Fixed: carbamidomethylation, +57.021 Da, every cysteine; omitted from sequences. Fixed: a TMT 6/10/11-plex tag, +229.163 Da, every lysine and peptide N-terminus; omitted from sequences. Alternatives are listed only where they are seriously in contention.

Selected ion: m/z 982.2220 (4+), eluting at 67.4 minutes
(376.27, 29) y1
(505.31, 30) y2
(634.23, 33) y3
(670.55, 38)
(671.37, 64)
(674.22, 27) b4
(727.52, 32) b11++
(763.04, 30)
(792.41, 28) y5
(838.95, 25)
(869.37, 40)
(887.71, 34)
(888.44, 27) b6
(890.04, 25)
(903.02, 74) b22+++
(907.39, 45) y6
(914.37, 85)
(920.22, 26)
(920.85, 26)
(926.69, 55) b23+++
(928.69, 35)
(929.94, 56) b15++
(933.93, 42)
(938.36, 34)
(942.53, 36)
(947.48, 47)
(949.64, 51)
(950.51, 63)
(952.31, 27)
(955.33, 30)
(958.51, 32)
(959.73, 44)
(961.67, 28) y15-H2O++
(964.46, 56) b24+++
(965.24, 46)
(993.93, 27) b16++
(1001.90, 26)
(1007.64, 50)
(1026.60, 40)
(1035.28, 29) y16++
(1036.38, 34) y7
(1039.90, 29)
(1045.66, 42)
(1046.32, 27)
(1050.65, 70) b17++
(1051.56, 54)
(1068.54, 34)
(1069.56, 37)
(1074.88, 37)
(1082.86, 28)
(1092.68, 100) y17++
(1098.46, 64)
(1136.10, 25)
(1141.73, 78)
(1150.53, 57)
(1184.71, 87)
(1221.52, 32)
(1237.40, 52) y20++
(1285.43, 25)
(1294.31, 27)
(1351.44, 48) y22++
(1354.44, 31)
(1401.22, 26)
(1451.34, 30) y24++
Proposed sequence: SLEDTLHTVDLSSDDELPHNEEALEDSAEEK
ID confidence: 0.99
Mods: only the fixed ones
Elemental formula: C159[13C]8H263N39[15N]2O67
Calculated mass: 3924.8642 Da
Intensity explained: 34%
Bond coverage: 17 of 30

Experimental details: Origin (species): Sus scrofa domesticus. Sample conditions: material: lung tissue; tmt mix: control and hydrogen sulfide inhalation lung samples; fraction: fraction 4. Cleavage enzyme: trypsin. MS/MS on Orbitrap Fusion Lumos, fragmentation by CID. Fragment m/z values are accurate only to about 0.5.